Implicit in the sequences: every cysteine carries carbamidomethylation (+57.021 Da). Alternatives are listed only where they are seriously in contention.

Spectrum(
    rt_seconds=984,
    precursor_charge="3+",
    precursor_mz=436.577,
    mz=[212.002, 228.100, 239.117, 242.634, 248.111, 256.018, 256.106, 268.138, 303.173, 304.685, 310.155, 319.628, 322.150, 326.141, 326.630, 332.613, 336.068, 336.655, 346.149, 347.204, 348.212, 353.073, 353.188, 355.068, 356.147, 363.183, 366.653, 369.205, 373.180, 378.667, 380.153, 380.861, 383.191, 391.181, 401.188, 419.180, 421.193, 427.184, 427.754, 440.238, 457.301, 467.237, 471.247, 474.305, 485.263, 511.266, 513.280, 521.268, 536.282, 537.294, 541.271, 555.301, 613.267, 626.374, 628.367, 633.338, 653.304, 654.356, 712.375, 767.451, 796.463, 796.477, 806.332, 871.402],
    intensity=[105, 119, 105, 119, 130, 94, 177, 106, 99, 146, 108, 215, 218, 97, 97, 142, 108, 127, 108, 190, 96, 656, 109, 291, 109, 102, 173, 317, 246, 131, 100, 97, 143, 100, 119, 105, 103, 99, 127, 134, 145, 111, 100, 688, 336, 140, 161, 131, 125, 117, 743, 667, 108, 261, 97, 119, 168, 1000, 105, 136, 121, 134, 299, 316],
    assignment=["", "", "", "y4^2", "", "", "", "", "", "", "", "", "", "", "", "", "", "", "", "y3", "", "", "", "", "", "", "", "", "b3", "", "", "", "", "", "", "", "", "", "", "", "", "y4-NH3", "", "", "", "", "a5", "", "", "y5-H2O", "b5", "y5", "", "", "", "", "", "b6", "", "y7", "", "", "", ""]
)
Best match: TRDPALVAHTAR
Reliability: almost certain, 99%
Formula: C55H94N20O17
Intensity explained: 28%
Bonds covered: 6 of 11
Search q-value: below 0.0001
Protein match: Conserved hypothetical membrane protein (CCNA_02992, A0A0H3CB56)
Position in protein: 35-46

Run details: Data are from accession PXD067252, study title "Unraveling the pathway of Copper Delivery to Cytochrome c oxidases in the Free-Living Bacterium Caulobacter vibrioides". The analysed material came from Caulobacter vibrioides NA1000. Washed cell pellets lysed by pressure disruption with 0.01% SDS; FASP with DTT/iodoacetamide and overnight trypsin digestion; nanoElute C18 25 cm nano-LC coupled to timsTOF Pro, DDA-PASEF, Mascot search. Recorded for this sample: strain: NA1000; material: whole cells. Protease: trypsin. Instrument = timsTOF Pro.